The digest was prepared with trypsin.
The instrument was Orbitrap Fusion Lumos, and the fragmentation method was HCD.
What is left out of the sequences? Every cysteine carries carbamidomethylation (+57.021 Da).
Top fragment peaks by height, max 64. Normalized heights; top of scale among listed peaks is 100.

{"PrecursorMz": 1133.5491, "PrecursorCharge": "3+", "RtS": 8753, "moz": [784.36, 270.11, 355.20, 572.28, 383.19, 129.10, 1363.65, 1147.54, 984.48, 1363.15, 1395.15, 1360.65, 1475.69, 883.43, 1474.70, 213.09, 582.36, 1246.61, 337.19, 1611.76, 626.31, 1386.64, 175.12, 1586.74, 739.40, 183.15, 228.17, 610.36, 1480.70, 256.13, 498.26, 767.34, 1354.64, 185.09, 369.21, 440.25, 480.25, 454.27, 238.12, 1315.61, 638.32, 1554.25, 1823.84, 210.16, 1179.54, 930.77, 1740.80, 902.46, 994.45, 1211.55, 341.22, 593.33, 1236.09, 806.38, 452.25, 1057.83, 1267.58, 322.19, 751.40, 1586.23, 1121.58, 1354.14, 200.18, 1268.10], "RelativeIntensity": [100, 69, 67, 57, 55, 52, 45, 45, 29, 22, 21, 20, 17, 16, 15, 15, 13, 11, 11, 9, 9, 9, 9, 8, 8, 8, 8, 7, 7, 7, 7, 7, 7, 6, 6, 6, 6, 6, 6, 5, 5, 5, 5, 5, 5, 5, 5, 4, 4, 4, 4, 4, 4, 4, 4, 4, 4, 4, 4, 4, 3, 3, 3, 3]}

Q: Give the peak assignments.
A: 175.12 y1, 185.09 PS internal, 200.18 a2, 210.16 b2-H2O, 213.09 PD internal, 228.17 b2, 238.12 PSA-H2O internal, 256.13 PSA internal, 270.11 PDG internal, 322.19 y2, 355.20 GLPS internal, 369.21 LPSA internal, 383.19 PDGL internal, 440.25 b4, 480.25 b5-NH3, 498.26 PSALE internal, 572.28 y4, 582.36 a6, 593.33 b6-NH3, 610.36 b6, 626.31 PSALEQ internal, 767.34 y6-NH3, 784.36 y6, 806.38 y13(2+), 883.43 y7, 984.48 y8, 1057.83 y27(3+), 1147.54 y9, 1246.61 y10, 1267.58 y20(2+), 1360.65 y11, 1363.15 y23-CH4SO(2+), 1363.65 y23-CH4SO(2+) M+1, 1386.64 y23-NH3(2+), 1395.15 y23(2+), 1474.70 y12, 1475.69 y12 M+1, 1554.25 y27-CH4SO(2+), 1586.23 y27(2+), 1586.74 y27(2+) M+1, 1611.76 y13, 1740.80 y14, 1823.84 y15-CH4SO

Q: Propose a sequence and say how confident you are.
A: {"KVPDGLPSALEQLYM(+15.99)EHNNVYTVPDSYFR": "99%"}